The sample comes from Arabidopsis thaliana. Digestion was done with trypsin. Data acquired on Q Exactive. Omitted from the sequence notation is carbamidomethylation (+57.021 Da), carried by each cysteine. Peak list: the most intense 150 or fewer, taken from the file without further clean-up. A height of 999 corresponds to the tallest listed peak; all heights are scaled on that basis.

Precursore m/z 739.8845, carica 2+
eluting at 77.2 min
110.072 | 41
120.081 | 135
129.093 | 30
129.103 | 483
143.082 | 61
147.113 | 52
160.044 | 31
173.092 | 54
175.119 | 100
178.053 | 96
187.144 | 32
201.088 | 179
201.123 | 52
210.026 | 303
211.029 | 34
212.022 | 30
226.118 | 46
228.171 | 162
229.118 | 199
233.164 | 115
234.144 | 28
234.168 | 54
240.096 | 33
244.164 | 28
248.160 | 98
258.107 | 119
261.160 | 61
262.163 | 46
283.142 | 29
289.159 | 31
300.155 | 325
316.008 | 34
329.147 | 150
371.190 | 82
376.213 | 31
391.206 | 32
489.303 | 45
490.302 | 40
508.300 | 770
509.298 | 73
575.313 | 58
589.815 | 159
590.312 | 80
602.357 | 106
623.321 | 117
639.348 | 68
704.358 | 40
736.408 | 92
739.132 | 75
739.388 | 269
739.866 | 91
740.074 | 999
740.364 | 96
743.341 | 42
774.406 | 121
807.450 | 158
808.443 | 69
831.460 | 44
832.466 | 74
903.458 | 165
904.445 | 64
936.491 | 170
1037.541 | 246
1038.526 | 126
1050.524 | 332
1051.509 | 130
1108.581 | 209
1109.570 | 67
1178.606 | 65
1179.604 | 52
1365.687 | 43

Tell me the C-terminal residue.
R (arginine).

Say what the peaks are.
110.072 → imm. H
143.082 → int AA
173.092 → int AT
175.119 → y1
201.088 → int EA
201.123 → a2
229.118 → b2
258.107 → int DAA
300.155 → b3
329.147 → int DAAA
371.190 → b4
508.300 → y4
623.321 → y5
736.408 → y6
807.450 → y7
936.491 → y8
1037.541 → y9
1050.524 → b11-H2O
1108.581 → y10
1365.687 → y13

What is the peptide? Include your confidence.
IDAAATEALDPHVR
Estimated probability: 99%
Alternative assignments: -

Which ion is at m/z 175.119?
The peak at m/z 175.119 comes from y1, that is, the last residue (R), charge 1+.

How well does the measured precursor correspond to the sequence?
Taking 739.8835 as the calculated m/z, the error equals +1.3 ppm.

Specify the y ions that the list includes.
y1, y4, y5, y6, y7, y8, y9, y10 and y13.